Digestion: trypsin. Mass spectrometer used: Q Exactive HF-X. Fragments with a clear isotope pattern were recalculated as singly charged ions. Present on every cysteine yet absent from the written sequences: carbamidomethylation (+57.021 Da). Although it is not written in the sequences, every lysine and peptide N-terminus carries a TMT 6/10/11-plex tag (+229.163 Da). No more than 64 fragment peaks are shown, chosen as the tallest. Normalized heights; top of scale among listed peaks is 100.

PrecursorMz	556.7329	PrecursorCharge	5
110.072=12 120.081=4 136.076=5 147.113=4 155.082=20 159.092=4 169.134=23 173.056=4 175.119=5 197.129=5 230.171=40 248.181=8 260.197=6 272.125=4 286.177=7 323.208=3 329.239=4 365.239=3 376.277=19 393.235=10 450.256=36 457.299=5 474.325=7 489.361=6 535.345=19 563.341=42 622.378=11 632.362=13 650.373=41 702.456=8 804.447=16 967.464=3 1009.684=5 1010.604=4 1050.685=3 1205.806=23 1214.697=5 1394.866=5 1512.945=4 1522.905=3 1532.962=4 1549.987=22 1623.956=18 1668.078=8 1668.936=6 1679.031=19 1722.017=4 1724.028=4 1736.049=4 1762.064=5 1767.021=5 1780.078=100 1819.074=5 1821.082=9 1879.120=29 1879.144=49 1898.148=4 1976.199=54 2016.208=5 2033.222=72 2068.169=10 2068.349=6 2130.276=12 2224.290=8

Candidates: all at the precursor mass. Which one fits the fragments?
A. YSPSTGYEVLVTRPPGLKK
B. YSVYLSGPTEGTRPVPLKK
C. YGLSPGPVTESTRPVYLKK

Candidate C: YGLSPGPVTESTRPVYLKK. Number of matched b and y ions: 2 for A, 2 for B and 15 for C.

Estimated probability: 98%
Assignments: 376.277 [y1], 1009.684 [y4], 1205.806 [y6], 1549.987 [y9], 1679.031 [y10], 1780.078 [y11], 1879.144 [y12], 1976.199 [y13], 2033.222 [y14], 2130.276 [y15], 393.235 [b1], 450.256 [b2], 563.341 [b3], 650.373 [b4], 804.447 [b6], 1532.962 [y9-NH3], 1762.064 [y11-H2O], 2016.208 [y14-NH3], 632.362 [b4-H2O], 365.239 [a1], 535.345 [a3], 622.378 [a4], 155.082 [internal PG], 169.134 [internal PV-CO], 197.129 [internal PV], 136.076 [imm Y], 230.171 [whole tag]